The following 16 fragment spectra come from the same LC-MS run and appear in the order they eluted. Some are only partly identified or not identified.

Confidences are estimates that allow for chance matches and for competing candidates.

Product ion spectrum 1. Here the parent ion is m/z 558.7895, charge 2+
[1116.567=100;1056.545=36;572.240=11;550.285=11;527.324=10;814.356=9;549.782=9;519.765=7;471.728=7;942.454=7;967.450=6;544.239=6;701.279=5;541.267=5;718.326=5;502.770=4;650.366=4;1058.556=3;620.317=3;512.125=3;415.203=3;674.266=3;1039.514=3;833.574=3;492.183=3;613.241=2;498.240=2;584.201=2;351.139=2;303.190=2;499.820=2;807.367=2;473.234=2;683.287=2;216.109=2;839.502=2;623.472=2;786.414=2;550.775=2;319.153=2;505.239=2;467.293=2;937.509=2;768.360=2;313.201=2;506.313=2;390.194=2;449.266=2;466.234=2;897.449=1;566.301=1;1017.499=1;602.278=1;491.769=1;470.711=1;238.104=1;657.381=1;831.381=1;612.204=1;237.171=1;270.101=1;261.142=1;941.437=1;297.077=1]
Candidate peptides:
* VYREELKR and an aluminium ion in place of three protons (+23.958 Da), position not fixed by the fragments [90%]
Protein: Annexin A1 (ANXA1, P04083)
Taxon: Homo sapiens
Interpreted peaks: {"b5^2": 351.139, "b7^2": 471.728, "y4-18": 527.324, "a4": 544.239, "p-18^2": 549.782, "p-17^2": 550.285, "b4": 572.240, "b5": 701.279, "b6": 814.356, "b7": 942.454, "y7": 1017.499, "p": 1116.567}

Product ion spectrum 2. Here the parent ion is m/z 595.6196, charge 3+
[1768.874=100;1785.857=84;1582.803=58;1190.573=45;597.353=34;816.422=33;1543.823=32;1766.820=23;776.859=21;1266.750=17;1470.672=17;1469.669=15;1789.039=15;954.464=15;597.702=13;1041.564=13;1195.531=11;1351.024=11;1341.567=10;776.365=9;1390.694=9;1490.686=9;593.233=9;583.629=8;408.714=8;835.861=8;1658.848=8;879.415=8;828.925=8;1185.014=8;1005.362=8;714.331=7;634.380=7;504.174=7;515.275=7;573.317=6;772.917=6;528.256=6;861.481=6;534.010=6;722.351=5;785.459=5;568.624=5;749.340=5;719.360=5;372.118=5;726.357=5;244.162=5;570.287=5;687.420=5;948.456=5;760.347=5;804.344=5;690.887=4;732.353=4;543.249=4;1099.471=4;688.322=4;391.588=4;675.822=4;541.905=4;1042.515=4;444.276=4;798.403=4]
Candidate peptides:
* TTIKEISM(diox)QKEDDSK [40%]
Interpreted peaks: {"b4": 444.276, "y13^3": 528.256, "b5": 573.317, "y5": 593.233, "y11": 1341.567, "y12": 1469.669, "y12 13C": 1470.672}

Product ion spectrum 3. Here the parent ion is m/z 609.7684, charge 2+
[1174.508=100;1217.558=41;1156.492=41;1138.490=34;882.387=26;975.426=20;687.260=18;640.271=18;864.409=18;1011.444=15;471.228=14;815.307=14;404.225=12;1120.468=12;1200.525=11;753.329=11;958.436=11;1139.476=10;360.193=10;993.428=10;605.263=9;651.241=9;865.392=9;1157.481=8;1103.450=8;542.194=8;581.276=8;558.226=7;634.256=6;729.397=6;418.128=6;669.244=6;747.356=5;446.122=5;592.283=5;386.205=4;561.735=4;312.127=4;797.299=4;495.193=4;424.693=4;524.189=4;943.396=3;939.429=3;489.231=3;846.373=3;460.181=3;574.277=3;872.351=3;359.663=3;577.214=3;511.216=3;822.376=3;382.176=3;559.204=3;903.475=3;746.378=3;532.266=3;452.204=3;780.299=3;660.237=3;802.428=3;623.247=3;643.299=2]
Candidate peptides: no confident match

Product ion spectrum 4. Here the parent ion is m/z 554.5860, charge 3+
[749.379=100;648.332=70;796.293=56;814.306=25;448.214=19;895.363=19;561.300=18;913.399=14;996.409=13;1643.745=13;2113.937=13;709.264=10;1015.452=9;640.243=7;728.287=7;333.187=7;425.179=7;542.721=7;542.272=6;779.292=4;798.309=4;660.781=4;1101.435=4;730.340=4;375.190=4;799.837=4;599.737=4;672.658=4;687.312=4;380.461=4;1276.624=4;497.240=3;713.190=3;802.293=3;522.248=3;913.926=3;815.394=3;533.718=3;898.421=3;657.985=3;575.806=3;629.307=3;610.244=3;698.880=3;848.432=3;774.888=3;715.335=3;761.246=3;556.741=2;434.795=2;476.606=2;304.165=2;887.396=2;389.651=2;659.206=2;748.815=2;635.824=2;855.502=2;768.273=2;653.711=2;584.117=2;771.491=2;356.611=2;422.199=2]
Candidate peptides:
* SRTAS(ph)GSSVTSLDGTR [50%]
* SRT(ph)ASGSSVTSLDGTR [30%]
* S(ph)RTASGSSVTSLDGTR [15%]
The site of the modification is ambiguous.
Protein: Protein NDRG1 (NDRG1, Q92597)
Taxon: Homo sapiens
Interpreted peaks, taking the likeliest candidate: {"y3": 333.187, "y7^2": 375.190, "y4": 448.214, "b6-98": 542.272, "b11-17^2": 542.721, "y5": 561.300, "b7-98": 629.307, "b6": 640.243, "y6": 648.332, "b7-18": 709.264, "y7": 749.379, "b8-18": 796.293, "b8": 814.306, "b9-98": 815.394, "y8": 848.432, "b9-18": 895.363, "b10-18": 996.409}

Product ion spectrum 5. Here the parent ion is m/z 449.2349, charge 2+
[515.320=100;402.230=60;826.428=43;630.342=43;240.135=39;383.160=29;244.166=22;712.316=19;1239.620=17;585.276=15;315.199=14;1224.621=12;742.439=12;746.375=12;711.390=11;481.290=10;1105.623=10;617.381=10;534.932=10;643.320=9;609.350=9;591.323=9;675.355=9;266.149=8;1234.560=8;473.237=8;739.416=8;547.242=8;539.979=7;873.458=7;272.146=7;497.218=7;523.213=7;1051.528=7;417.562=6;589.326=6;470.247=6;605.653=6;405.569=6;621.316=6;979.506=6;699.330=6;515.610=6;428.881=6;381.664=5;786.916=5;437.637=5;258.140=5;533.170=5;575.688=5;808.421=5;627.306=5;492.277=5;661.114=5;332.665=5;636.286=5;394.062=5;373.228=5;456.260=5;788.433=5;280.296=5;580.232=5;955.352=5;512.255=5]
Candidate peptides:
* AN(-nh3)VDISAPK [75%]
Interpreted peaks: {"a3": 240.135, "y2": 244.166, "y3": 315.199, "b4": 383.160, "y4": 402.230, "y5": 515.320, "y6": 630.342, "y7-18": 711.390, "y8-18": 808.421, "y8": 826.428}

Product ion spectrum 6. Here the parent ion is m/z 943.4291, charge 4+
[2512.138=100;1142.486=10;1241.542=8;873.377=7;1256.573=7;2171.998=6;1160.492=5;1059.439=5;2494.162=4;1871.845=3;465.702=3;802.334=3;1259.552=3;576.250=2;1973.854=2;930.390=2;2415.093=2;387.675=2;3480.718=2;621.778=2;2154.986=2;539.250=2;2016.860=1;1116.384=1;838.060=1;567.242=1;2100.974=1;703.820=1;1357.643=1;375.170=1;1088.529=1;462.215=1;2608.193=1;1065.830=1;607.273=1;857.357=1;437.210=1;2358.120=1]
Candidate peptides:
* M(ox)QVSNPEAGETVPGGQAQTGASTESGRQEWSSTHPR [90%]
Protein: Cornulin (CRNN, Q9UBG3)
Taxon: Homo sapiens
Specificity: one end was not made by the enzyme
Interpreted peaks: {"b3": 375.170, "b5": 576.250, "b7": 802.334, "y24^3": 838.060, "b8": 873.377, "b9": 930.390, "b10": 1059.439, "y31^3": 1065.830, "b11-18": 1142.486, "b11": 1160.492, "b12-18": 1241.542, "y24^2": 1256.573, "b12": 1259.552, "y20-18": 2154.986, "y22": 2358.120, "y23": 2415.093, "y24-18": 2494.162, "y24": 2512.138}

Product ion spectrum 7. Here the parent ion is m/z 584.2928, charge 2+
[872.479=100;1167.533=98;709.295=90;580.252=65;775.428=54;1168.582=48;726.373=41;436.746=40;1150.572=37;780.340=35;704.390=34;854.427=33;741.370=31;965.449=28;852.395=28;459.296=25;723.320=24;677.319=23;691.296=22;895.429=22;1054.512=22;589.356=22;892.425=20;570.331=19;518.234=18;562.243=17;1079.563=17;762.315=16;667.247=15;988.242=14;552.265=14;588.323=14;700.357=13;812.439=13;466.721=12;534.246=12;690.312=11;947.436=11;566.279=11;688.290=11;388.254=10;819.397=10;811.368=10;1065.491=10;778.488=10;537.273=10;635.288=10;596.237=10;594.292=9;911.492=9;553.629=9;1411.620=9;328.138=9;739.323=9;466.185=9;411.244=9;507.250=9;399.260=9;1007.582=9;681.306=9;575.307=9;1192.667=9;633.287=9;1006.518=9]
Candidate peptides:
* LAELEEALQK plus an aluminium ion in place of three protons (+23.958 Da), site not determined [90%]
Protein: Keratin, type II cytoskeletal 5 (KRT5, P13647)
Taxon: Homo sapiens
Interpreted peaks: {"y3": 388.254, "y4": 459.296, "a5": 552.265, "b5-18": 562.243, "y5-18": 570.331, "b5": 580.252, "a6": 681.306, "b6-18": 691.296, "b6": 709.295, "y6-18": 723.320, "b7-18": 762.315, "b7": 780.340, "y7": 854.427, "y8-18": 965.449, "y9": 1054.512}

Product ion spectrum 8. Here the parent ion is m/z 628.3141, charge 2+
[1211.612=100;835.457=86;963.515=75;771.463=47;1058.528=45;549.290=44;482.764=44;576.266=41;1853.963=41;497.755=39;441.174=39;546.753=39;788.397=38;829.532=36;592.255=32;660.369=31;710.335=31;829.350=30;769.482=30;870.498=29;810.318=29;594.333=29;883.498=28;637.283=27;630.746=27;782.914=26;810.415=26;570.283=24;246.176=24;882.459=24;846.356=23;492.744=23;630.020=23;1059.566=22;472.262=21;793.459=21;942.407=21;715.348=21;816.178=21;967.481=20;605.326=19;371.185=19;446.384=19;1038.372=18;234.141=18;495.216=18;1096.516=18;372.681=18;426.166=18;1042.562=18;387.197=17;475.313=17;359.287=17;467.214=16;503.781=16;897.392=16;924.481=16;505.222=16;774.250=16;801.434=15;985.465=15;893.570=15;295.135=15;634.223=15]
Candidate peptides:
* EYQELM(ox)SVKL [30%]
Interpreted peaks: {"y7-64": 771.463, "b6": 810.318, "y7": 835.457, "y8": 963.515}

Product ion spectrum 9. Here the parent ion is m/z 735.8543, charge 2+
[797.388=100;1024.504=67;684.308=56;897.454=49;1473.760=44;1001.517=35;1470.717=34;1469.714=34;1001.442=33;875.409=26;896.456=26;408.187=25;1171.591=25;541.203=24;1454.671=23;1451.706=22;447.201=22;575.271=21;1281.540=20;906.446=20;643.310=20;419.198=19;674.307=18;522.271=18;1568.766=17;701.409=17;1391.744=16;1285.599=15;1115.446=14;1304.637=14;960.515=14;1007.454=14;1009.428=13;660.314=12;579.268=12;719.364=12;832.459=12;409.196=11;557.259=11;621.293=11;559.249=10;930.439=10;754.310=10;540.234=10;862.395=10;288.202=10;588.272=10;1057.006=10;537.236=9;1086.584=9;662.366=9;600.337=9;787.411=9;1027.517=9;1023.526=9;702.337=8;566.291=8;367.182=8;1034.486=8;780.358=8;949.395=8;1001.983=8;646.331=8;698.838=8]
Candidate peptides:
* GQNFQVLM(diox)IM(ox)NK [85%]
Protein: Protein-glutamine gamma-glutamyltransferase E (TGM3, Q08188)
Taxon: Homo sapiens
Interpreted peaks: {"y3": 408.187, "b4": 447.201, "internal LM(diox)IM(ox)": 537.236, "y10^2": 643.310, "y5": 684.308, "y11-17^2": 698.838, "y6-17": 780.358, "b7": 787.411, "y6": 797.388, "y7-64": 832.459, "y7": 896.456, "y8-64": 960.515, "y8": 1024.504, "y9": 1171.591}

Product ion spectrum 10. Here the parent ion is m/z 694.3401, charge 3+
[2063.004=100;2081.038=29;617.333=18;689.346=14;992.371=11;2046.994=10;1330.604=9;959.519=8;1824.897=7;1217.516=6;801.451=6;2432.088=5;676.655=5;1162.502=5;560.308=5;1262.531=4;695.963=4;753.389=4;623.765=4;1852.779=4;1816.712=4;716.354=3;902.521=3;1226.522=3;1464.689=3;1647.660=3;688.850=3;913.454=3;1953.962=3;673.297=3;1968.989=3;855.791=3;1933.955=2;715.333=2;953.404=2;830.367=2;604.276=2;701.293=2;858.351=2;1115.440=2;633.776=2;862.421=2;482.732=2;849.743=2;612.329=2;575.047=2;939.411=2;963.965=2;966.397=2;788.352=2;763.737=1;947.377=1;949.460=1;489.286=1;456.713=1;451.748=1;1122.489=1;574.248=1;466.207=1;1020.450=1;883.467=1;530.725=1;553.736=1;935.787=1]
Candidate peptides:
* QQGFDRNM(diox)LGTLAGANSLR [40%]
Interpreted peaks: {"y9^2": 451.748, "y4": 489.286, "y5": 560.308, "y6": 617.333, "y14^2": 753.389, "b15-17^2": 788.352, "y8": 801.451, "y9": 902.521, "y10": 959.519, "b8-17": 992.371, "b9": 1122.489, "b10-17": 1162.502, "b11-18": 1262.531, "b13": 1464.689, "y17": 1824.897}

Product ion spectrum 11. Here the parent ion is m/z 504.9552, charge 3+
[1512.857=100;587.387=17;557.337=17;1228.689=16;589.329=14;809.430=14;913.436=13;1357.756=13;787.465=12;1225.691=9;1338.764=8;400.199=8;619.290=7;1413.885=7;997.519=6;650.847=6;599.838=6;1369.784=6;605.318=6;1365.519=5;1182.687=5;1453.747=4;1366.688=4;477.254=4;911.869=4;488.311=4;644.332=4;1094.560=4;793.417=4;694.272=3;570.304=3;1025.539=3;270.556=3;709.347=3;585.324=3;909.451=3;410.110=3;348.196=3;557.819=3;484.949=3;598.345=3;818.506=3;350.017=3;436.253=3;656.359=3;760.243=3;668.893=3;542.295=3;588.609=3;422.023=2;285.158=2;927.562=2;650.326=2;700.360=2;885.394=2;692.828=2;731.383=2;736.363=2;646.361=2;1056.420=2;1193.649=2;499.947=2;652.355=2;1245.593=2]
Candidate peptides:
* RQN(deam)GIREAVSLLR [95%]
Protein: Plakophilin-1 (PKP1, Q13835)
Taxon: Homo sapiens
Interpreted peaks: {"b3": 400.199, "y4": 488.311, "y10^2": 557.337, "b5": 570.304, "y5": 587.387, "y7": 787.465, "b8-17": 909.451, "b9": 1025.539, "b10-18": 1094.560, "y11": 1228.689, "b12": 1338.764, "p": 1512.857}

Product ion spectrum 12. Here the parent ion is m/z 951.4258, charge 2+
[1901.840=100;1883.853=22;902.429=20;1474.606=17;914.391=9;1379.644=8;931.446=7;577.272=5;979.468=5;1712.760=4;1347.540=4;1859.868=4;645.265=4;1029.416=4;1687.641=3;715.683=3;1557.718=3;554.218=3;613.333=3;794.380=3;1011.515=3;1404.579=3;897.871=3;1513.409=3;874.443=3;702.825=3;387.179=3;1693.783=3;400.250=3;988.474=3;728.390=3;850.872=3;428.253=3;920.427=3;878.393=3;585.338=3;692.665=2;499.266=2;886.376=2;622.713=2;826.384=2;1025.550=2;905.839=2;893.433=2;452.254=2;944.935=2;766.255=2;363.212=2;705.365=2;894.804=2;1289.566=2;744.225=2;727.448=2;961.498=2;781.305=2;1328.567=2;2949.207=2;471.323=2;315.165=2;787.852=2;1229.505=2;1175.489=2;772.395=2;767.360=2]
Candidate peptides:
* GGSLLAGGGGFGGGS(ph)LSGGGGSR [75%]
Interpreted peaks: {"b4": 315.165, "b5": 428.253, "y7": 577.272, "a8": 585.338, "b8": 613.333, "y15^2": 645.265, "b11": 874.443, "p-98^2": 902.429, "y10": 914.391, "b12": 931.446, "b13": 988.474, "y13": 1175.489, "y18": 1474.606}

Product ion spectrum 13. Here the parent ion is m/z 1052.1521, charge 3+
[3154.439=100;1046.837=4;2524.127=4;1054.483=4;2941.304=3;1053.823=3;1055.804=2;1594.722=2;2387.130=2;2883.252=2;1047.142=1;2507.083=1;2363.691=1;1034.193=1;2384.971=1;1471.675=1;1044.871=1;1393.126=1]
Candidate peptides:
* VLSAM(ox)INSNDDN(deam)GVLAGNWSGTYTGGRDPR [35%]
* VLSAM(ox)IN(deam)SNDDNGVLAGNWSGTYTGGRDPR [10%]
* VLSAM(ox)INSN(deam)DDNGVLAGNWSGTYTGGRDPR [5%]
The site of the modification is ambiguous.
Interpreted peaks, taking the likeliest candidate: {"y28^2": 1471.675, "y15": 1594.722, "y24-17": 2507.083, "y24": 2524.127, "b28": 2883.252, "p": 3154.439}

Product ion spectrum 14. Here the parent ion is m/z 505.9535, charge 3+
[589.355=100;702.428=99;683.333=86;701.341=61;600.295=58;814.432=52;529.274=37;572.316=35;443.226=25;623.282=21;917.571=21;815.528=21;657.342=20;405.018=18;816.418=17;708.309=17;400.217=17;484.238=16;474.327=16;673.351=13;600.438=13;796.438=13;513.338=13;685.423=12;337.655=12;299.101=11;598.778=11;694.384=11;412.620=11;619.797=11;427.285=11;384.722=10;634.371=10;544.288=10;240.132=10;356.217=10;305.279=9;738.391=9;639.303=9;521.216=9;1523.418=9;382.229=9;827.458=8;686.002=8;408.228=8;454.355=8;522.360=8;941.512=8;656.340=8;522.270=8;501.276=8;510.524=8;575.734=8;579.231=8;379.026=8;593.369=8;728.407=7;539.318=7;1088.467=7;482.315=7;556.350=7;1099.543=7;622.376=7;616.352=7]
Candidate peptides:
* KGVDEATIIDILTK [99%]
Protein: Annexin A1 (ANXA1, P04083)
Taxon: Homo sapiens
Specificity: one end was not made by the enzyme
Interpreted peaks: {"b4": 400.217, "y4": 474.327, "y5": 589.355, "b6": 600.295, "y11^2": 616.352, "a7": 673.351, "b7-18": 683.333, "y6-17": 685.423, "y13^2": 694.384, "b7": 701.341, "y6": 702.428, "b8": 814.432, "y7": 815.528}

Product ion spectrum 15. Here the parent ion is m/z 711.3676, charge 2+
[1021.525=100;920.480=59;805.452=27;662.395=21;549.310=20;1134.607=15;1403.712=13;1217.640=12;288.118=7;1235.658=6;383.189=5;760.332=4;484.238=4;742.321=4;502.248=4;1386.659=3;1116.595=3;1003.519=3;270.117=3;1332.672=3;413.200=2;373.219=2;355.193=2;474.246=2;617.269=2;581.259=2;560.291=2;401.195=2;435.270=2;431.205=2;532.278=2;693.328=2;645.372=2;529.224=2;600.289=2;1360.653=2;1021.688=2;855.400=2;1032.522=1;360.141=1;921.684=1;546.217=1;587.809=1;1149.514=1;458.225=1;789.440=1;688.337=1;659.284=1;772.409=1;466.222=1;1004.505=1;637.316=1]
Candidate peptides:
* ADTLTDE(me)INFLR [90%]
Interpreted peaks: {"b3": 288.118, "internal TDE(me)": 360.141, "b4-18": 383.189, "y3": 435.270, "b5-18": 484.238, "b5": 502.248, "y4": 549.310, "b6": 617.269, "y5-17": 645.372, "y5": 662.395, "b7-18": 742.321, "b7": 760.332, "y6": 805.452, "b8-18": 855.400, "y7": 920.480, "y8-18": 1003.519, "y8-17": 1004.505, "y8": 1021.525, "y9-18": 1116.595, "y9": 1134.607, "y10-18": 1217.640, "y10": 1235.658, "y11-18": 1332.672}

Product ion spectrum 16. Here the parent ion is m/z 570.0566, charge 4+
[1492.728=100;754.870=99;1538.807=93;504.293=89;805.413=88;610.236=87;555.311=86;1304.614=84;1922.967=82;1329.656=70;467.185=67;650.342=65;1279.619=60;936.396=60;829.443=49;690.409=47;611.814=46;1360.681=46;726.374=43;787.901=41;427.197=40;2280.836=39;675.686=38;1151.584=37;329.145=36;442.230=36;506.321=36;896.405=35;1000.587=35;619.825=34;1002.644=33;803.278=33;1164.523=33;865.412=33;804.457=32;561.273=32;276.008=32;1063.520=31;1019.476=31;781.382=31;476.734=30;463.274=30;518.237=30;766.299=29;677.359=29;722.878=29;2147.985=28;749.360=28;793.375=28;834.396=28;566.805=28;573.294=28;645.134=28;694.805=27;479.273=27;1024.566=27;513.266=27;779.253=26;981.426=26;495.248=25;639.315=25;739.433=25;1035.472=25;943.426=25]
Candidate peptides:
* LLEAQIASGGVVDPVNSVFLPK + an aluminium ion in place of three protons (+23.958 Da) (site open) [40%]
Interpreted peaks: {"b5": 555.311, "y10-18^2": 561.273, "y11^2": 619.825, "y6": 690.409, "y14^2": 726.374, "b7": 739.433, "y7": 804.457, "y16^2": 805.413, "y9": 1000.587, "y15": 1538.807}

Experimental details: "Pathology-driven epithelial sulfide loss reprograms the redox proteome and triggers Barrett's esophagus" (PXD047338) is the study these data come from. Taxon: Homo sapiens. Experimental condition: material: esophageal biopsy. The peptides result from digestion with trypsin. Instrument | timsTOF Pro 2.